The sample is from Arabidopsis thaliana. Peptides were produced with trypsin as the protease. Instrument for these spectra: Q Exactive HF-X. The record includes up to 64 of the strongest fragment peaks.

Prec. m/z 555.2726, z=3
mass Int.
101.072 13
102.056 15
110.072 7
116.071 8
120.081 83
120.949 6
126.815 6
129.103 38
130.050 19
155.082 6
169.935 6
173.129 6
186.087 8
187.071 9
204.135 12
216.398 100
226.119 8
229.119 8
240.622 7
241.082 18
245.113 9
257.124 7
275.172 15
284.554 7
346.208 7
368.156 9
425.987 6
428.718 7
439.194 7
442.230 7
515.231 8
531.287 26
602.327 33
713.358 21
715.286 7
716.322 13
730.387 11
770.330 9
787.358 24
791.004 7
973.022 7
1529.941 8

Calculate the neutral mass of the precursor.
1662.796 Da, calculated as (m/z − 1.00728) × 3.

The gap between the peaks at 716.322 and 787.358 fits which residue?
The peaks are 71.036 apart, matching alanine (A) with residue mass 71.037.

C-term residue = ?
Lysine [K].

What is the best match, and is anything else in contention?
(ac)-SETNKNAFQAGQAAGK (very strong)

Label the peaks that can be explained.
immonium F = 120.081 | y1-H2O = 129.103 | y7 = 602.327 | y6 = 531.287 | b7 = 787.358 | y8-NH3 = 713.358 | b1 = 130.050 | b2-H2O = 241.082 | y3 = 275.172 | a1 = 102.056 | immonium Q = 101.072 | b6 = 716.322 | y2 = 204.135 | y8 = 730.387 | b7-NH3 = 770.330 | int NA = 186.087 | int QAG = 257.124 | y4 = 346.208

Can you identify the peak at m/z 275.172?
m/z 275.172 is labelled y3, which refers to the last 3 residues (AGK), charge 1+.

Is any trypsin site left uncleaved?
Number missed: 1, directly after K5.

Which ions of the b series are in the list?
b1, b6 and b7.

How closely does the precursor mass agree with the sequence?
Calc. m/z 555.2727, error -0.1 ppm.